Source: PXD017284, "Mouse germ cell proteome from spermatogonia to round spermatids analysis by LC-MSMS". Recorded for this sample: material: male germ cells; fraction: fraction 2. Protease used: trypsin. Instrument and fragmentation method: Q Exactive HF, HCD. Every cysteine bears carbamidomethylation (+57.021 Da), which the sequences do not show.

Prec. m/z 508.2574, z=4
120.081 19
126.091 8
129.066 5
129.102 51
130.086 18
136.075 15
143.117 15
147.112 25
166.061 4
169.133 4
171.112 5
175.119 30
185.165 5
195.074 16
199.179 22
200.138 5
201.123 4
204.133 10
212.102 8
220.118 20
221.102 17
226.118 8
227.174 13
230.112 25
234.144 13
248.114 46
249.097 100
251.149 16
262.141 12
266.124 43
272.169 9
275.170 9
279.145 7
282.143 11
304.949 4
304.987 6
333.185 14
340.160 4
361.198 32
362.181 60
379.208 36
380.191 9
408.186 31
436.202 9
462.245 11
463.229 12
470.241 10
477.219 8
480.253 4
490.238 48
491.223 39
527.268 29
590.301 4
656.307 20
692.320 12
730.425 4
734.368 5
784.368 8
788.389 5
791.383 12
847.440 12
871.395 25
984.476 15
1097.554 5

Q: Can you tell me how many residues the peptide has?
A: A total of 18 residues.

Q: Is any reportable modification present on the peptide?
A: Nope.

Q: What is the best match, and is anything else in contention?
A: TQNPQNHLLLSQEGHSAR (confidence 99%)

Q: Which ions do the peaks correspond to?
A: 175.119: y1, 333.185: y3, 470.241: y4, 527.268: y5, 656.307: y6, 784.368: y7, 871.395: y8, 436.202: y8(2+), 984.476: y9, 1097.554: y10, 230.112: b2, 212.102: b2-H2O